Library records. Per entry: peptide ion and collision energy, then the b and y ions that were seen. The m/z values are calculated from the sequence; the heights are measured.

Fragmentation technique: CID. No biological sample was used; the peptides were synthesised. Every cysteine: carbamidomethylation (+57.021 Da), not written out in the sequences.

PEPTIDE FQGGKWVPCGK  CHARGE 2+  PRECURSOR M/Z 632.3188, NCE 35
204.134 3 y2+
276.134 11 b2+
333.156 6 b3+
352.679 5 b6++
364.165 6 y3+
390.177 3 b4+
461.218 100 y4+
494.755 19 y9++
518.272 7 b5+
530.755 1 b9++
558.785 10 y10++
560.286 16 y5+
704.352 7 b6+
746.365 26 y6+
803.420 74 b7+
874.460 4 y7+
900.473 2 b8+
931.482 7 y8+
988.503 54 y9+
1060.503 7 b9+
1116.562 1 y10+
1117.525 4 b10+

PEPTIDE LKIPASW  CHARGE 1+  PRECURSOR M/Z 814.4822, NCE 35
292.129 17 y2+
355.270 3 b3+
363.166 2 y3+
452.323 1 b4+
460.219 100 y4+
523.360 6 b5+
573.303 26 y5+
610.392 21 b6+
701.398 2 y6+

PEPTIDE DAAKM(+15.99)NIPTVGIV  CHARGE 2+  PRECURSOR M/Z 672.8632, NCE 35
288.192 3 y3+
387.260 2 y4+
529.271 4 b10++
544.313 2 y10++
557.782 30 b11++
579.831 3 y11++
585.361 97 y6+
614.324 47 b12++
615.350 29 y12++
647.282 2 b6+
698.445 2 y7+
760.366 100 b7+
857.419 2 b8+
958.466 4 b9+
959.523 3 y9+
1057.535 16 b10+
1114.556 6 b11+

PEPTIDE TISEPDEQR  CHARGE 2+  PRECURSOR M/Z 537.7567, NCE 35
215.139 23 b2+
302.171 4 b3+
303.178 3 y2+
322.654 3 y5++
430.691 8 y7++
431.214 14 b4+
432.220 4 y3+
487.233 2 y8++
528.266 45 b5+
547.247 1 y4+
643.293 1 b6+
644.300 41 y5+
772.336 2 b7+
773.342 8 y6+
860.374 100 y7+

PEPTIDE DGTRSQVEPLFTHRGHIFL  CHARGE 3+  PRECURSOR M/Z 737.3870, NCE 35
279.170 7 y2+
392.254 1 y3+
430.204 1 b4+
437.207 3 b8++
440.251 3 y7++
485.733 7 b9++
490.775 4 y8++
517.237 1 b5+
529.313 3 y4+
542.275 6 b10++
564.309 10 y9++
586.335 4 y5+
615.809 6 b11++
645.295 100 b6+
666.333 4 b12++
669.378 30 y11++
742.436 4 y6+
744.363 10 b7+
812.913 7 b14++
841.424 6 b15++
873.406 60 b8+
879.495 16 y7+
890.978 4 y15++
909.953 93 b16++
966.495 40 b17++
980.542 18 y8+
1040.030 6 b18++
1083.543 13 b10+
1127.611 12 y9+
1230.611 4 b11+
1240.695 1 y10+
1331.659 1 b12+
1337.748 4 y11+

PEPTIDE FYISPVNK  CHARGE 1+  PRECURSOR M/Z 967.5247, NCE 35
311.139 15 b2+
424.223 2 b3+
457.277 100 y4+
511.255 6 b4+
544.309 54 y5+
608.308 4 b5+
657.393 28 y6+
707.376 15 b6+
820.456 4 y7+
821.419 17 b7+

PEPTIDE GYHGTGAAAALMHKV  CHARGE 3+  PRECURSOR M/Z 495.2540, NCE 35
221.092 3 b2+
246.181 24 y2+
257.644 7 y4++
314.186 24 y5++
349.705 41 y6++
358.151 52 b3+
383.240 45 y3+
385.223 45 y7++
393.680 45 b9++
415.172 21 b4+
420.742 38 y8++
429.199 45 b10++
456.260 24 y9++
484.771 7 y10++
485.741 31 b11++
514.281 90 y4+
516.220 10 b5+
535.295 14 y11++
551.261 3 b12++
563.805 100 y12++
619.790 28 b13++
627.365 83 y5+
632.335 90 y13++
644.279 21 b7+
683.838 69 b14++
698.402 62 y6+
715.316 55 b8+
769.439 24 y7+
786.353 48 b9+
840.476 7 y8+
857.390 45 b10+
970.474 10 b11+
1101.515 3 b12+

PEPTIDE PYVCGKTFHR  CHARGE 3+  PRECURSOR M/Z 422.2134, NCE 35
175.119 9 y1+
261.123 12 b2+
280.651 6 y4++
312.178 5 y2+
353.173 1 b6++
360.192 3 b3+
373.209 4 y6++
403.697 4 b7++
453.224 20 y7++
459.246 10 y3+
477.231 1 b8++
502.758 100 y8++
520.222 3 b4+
545.761 10 b9++
560.294 14 y4+
577.244 2 b5+
584.290 51 y9++
705.339 7 b6+
745.410 4 y6+
905.441 1 y7+

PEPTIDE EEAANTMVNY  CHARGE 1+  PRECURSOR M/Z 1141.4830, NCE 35
395.193 6 y3+
401.167 3 b4+
515.210 6 b5+
526.233 9 y4+
616.257 15 b6+
627.281 15 y5+
741.324 15 y6+
747.298 35 b7+
812.361 18 y7+
846.366 88 b8+
883.398 24 y8+
960.409 100 b9+

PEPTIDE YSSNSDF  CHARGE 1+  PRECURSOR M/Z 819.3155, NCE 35
251.103 4 b2+
281.113 1 y2+
368.145 4 y3+
452.178 14 b4+
482.188 7 y4+
539.210 20 b5+
569.220 25 y5+
654.237 100 b6+
656.252 7 y6+

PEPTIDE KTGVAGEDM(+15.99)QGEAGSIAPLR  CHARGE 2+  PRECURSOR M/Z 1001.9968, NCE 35
385.256 6 y3+
386.240 2 b4+
456.293 6 y4+
457.277 3 b5+
643.341 2 b7+
656.409 2 y6+
713.430 5 y7+
758.368 8 b8+
784.468 7 y8+
887.425 2 y18++
905.403 2 b9+
913.510 2 y9+
937.949 4 y19++
970.532 100 y10+
1098.590 2 y11+
1219.526 2 b12+
1245.626 8 y12+
1290.563 1 b13+
1360.653 3 y13+
1546.717 3 y15+
1547.701 5 b16+
1617.754 3 y16+
1618.738 4 b17+

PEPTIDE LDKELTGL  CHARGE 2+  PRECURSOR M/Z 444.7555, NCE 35
132.102 8 y1+
189.123 34 y2+
229.118 36 b2+
243.632 2 b4++
290.171 31 y3+
330.700 1 y6++
350.697 1 b6++
357.213 6 b3+
379.208 8 b7++
388.213 4 y7++
403.255 5 y4+
486.256 6 b4+
532.298 9 y5+
599.340 43 b5+
660.393 100 y6+
700.388 52 b6+
757.409 27 b7+
775.420 46 y7+

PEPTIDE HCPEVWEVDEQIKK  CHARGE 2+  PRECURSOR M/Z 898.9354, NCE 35
275.208 1 y2+
298.097 25 b2+
388.292 2 y3+
516.350 3 y4+
524.192 3 b4+
623.261 8 b5+
641.264 1 b10++
645.393 17 y5+
701.864 1 y11++
705.293 2 b11++
750.391 4 y12++
760.420 6 y6+
761.835 3 b12++
809.340 9 b6+
825.883 2 b13++
830.406 48 y13++
859.488 9 y7+
938.383 7 b7+
988.531 8 y8+
1037.451 9 b8+
1152.478 19 b9+
1174.610 22 y9+
1273.679 6 y10+
1281.521 5 b10+
1402.721 2 y11+
1409.579 6 b11+
1499.774 100 y12+
1522.663 11 b12+
1650.758 4 b13+
1659.805 2 y13+

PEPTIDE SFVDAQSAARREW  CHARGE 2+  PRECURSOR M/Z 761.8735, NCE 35
235.108 2 b2+
394.712 1 y6++
438.228 1 y7++
449.203 1 b4+
490.241 3 y3+
502.257 3 y8++
520.240 3 b5+
537.776 100 y9++
595.307 13 b11++
644.823 3 y11++
646.342 14 y4+
648.299 2 b6+
659.829 26 b12++
717.379 4 y5+
718.357 3 y12++
735.331 4 b7+
875.448 2 y7+
1033.506 3 b10+